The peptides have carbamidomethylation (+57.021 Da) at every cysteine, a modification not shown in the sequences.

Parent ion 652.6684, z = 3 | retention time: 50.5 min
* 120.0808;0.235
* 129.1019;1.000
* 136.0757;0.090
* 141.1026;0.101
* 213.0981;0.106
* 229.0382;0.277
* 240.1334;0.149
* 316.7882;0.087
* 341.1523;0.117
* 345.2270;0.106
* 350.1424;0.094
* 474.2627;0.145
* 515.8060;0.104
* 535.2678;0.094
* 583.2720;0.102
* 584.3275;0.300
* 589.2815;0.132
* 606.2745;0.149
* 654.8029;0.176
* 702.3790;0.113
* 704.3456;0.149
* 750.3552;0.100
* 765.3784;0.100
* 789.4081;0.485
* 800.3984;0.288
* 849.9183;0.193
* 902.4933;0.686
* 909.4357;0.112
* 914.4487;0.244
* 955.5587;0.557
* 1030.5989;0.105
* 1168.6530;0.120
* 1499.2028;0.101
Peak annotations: [(345.2270, "y3 +LGR"), (474.2627, "y4 +E"), (702.3790, "y6 +LD"), (789.4081, "y7 +S"), (902.4933, "y8 +L"), (1030.5989, "y9 +K"), (515.8060, "y9++"), (584.3275, "y10++ +H"), (800.3984, "y14++"), (849.9183, "y15++ +V"), (914.4487, "y16++ +E"), (240.1334, "b2-H2O")]
Leading candidate: KEVAMDDHKLSLDELGR
How sure: 99%
Molecular formula: C82H138N24O29S
Calculated monoisotopic mass: 1954.9782 Da
Bond coverage: 10 of 16
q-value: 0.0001
Source protein: Sodium/potassium-transporting ATPase subunit alpha-2 (ATP1A2, P50993)
Protein positions: 35-51
Species: Homo sapiens

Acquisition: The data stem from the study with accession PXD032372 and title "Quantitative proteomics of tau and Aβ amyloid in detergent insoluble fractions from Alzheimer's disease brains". The biological material was derived from Homo sapiens. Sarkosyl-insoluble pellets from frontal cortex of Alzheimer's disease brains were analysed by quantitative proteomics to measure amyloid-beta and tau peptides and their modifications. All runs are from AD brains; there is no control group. Sample conditions: material: frontal cortex; clinical group: Alzheimer's disease. Protein cleavage by Lys-N. How were the spectra acquired? On Orbitrap Eclipse, using HCD.